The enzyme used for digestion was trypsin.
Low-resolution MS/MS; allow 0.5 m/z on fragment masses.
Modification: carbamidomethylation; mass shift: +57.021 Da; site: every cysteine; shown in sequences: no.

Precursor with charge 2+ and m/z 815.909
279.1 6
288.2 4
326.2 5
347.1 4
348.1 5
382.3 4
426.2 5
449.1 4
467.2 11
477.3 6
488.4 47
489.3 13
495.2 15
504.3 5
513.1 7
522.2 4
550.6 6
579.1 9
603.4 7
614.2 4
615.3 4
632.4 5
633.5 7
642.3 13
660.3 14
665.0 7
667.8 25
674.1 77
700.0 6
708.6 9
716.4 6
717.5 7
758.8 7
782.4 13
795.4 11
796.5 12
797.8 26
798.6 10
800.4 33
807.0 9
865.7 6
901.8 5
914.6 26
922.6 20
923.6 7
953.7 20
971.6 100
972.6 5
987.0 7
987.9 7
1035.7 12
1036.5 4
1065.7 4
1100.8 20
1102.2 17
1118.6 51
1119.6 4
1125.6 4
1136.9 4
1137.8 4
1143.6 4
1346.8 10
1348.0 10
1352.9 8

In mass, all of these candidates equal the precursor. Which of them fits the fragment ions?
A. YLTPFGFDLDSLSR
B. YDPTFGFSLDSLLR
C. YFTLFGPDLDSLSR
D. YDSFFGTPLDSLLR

Option D, YDSFFGTPLDSLLR.

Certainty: 99%
Peak annotations:
mz,ion
279.1,b(2)
288.2,y(2)
348.1,b(3)-H2O
488.4,y(4)
489.3,y(4) 13C
495.2,b(4)-H2O
603.4,y(5)
632.4,a(5)
633.5,y(11)++
642.3,b(5)-H2O
660.3,b(5)
716.4,y(6)
796.5,y(7)-NH3
800.4,b(7)-H2O
807.0,precursor-H2O++
914.6,y(8)
953.7,y(9)-H2O
971.6,y(9)
972.6,y(9) 13C
1118.6,y(10)
1119.6,y(10) 13C
1125.6,b(10)-H2O
1143.6,b(10)
1352.9,y(12)